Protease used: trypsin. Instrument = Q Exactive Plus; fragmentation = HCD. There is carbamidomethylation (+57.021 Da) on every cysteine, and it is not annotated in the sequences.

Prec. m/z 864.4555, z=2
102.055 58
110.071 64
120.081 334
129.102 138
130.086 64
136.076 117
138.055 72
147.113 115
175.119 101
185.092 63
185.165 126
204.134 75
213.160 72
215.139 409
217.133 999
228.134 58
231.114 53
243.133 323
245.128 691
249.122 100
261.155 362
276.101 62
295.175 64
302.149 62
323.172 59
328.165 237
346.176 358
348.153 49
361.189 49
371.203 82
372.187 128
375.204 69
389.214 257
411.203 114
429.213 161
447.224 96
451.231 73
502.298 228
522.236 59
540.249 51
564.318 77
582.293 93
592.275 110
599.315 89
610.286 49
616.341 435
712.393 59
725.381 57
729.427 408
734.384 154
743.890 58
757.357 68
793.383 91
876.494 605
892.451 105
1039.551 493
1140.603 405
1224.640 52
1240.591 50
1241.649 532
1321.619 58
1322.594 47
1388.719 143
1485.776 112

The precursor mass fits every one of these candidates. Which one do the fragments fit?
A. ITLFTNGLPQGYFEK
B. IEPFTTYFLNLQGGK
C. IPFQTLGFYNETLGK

Answer B: IEPFTTYFLNLQGGK. Compare the matched b and y ions: 2 for A, 14 for B and 2 for C.

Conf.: secure
Ion assignments: imm(E) 102.055 | imm(F) 120.081 | y1-H2O 129.102 | y1-NH3 130.086 | imm(Y) 136.076 | y1 147.113 | y2 204.134 | a2 215.139 | int(PF-CO) 217.133 | int(LN) 228.134 | int(FT-H2O) 231.114 | b2 243.133 | int(PF) 245.128 | int(FT) 249.122 | y3 261.155 | int(PFT-H2O) 328.165 | int(PFT) 346.176 | y4-H2O 371.203 | y4-NH3 372.187 | int(FLN) 375.204 | y4 389.214 | int(PFTT) 447.224 | y5 502.298 | y6-NH3 599.315 | int(PFTTY) 610.286 | y6 616.341 | y7-NH3 712.393 | y7 729.427 | y13-H2O^2+ 734.384 | int(PFTTYF) 757.357 | y8 876.494 | y9 1039.551 | y10 1140.603 | y11 1241.649 | y12 1388.719 | y13 1485.776